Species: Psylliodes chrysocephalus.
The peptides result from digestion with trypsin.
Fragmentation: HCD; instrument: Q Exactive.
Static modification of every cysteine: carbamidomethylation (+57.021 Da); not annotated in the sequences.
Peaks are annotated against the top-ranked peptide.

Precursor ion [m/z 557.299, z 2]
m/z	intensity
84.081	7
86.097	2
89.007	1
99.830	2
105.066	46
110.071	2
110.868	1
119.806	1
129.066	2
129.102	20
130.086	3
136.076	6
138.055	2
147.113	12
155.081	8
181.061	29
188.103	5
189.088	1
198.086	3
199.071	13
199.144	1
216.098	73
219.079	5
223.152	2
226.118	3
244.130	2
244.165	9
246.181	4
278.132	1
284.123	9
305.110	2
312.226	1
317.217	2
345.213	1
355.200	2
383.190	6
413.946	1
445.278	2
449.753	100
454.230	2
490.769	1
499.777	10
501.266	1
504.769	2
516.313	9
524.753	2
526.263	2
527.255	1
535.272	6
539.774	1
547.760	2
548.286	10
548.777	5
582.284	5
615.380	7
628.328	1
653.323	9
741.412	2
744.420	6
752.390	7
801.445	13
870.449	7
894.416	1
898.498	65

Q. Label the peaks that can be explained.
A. 147.113 y1 +K, 246.181 y2 +V, 317.217 y3 +A, 445.278 y4 +Q, 516.313 y5 +A, 615.380 y6 +V, 744.420 y7 +E, 801.445 y8 +G, 898.498 y9 +P, 449.753 y9²⁺, 216.098 b2 +SQ, 129.102 y1-H2O, 130.086 y1-NH3, 198.086 b2-H2O, 199.071 b2-NH3, 188.103 a2, 155.081 int. PG, 226.118 int. QP, 284.123 int. PGE, 383.190 int. PGEV, 454.230 int. PGEVA, 582.284 int. PGEVAQ, 84.081 imm(K-NH3)

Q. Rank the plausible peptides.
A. SQPGEVAQAVK
Est. probability: 99%
Not ruled out: none

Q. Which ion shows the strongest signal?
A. m/z 449.753 = y9²⁺; the last 9 residues (PGEVAQAVK), charge 2+.

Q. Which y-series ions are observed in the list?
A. y1, y2, y3, y4, y5, y6, y7, y8 and y9.

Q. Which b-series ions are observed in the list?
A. b2.